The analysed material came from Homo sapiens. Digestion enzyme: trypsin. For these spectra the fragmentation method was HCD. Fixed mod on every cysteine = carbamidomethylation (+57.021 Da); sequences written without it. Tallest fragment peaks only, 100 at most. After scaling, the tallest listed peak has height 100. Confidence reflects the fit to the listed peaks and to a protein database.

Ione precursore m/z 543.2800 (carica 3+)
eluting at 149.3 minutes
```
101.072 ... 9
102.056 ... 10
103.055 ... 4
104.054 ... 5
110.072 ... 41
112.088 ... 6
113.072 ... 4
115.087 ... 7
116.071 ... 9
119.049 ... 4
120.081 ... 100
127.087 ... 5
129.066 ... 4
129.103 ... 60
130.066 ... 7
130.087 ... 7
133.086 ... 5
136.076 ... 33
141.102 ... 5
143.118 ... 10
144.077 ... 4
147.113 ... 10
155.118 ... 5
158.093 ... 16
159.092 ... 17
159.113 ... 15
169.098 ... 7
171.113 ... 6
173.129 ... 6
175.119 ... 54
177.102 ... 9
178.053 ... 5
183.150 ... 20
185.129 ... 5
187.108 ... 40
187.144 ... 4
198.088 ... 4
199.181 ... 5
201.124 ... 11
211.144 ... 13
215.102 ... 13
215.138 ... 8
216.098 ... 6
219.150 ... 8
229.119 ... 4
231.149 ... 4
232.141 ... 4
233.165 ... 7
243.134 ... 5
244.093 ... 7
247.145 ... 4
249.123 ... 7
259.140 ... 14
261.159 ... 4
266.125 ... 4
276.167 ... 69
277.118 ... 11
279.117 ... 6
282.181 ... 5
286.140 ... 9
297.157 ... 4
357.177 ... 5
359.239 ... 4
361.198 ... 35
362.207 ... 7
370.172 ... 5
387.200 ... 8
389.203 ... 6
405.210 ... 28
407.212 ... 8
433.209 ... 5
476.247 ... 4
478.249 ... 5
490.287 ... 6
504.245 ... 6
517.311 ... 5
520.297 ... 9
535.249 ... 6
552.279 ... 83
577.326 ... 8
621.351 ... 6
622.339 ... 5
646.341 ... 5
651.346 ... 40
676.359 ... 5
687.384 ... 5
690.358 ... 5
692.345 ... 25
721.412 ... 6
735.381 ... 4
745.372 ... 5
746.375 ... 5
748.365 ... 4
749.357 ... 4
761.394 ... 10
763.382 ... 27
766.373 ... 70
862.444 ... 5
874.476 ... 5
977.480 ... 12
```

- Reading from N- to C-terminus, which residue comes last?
  Arginine [R].

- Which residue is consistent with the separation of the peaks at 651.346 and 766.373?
  A difference of 115.027 is observed; it matches aspartate (D), residue mass 115.027.

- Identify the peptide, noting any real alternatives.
  KMFLGDAVDVFETR
Match confidence: 90%

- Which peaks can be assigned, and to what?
  - imm. E, 102.06
- imm. M, 104.05
- imm. R-NH3, 112.09
- imm. F, 120.08
- LG-CO internal, 143.12
- y1-NH3, 158.09
- LG internal, 171.11
- y1, 175.12
- VD-CO internal, 187.11
- VD internal, 215.10
- VF-CO internal, 219.15
- FL-CO internal, 233.17
- GDA internal, 244.09
- VF internal, 247.15
- FE-CO internal, 249.12
- y2-NH3, 259.14
- FL internal, 261.16
- y2, 276.17
- FE internal, 277.12
- MF internal, 279.12
- LGD internal, 286.14
- LGDA internal, 357.18
- y3-H2O, 387.20
- b3-H2O, 389.20
- y3, 405.21
- b3, 407.21
- FLGD internal, 433.21
- b4, 520.30
- y4-NH3, 535.25
- y4, 552.28
- y5, 651.35
- b6, 692.35
- b7-H2O, 745.37
- y6-H2O, 748.37
- b7, 763.38
- y6, 766.37
- b8, 862.44
- b9, 977.48

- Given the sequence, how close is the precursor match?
  The computed m/z is 543.2765; the error is therefore +6.5 ppm.

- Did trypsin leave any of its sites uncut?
  After K1; 1 in total.

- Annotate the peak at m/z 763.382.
  m/z 763.382 corresponds to b7, i.e. the first 7 residues (KMFLGDA), charge 1+.

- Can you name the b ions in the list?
  b3, b4, b6, b7, b8 and b9.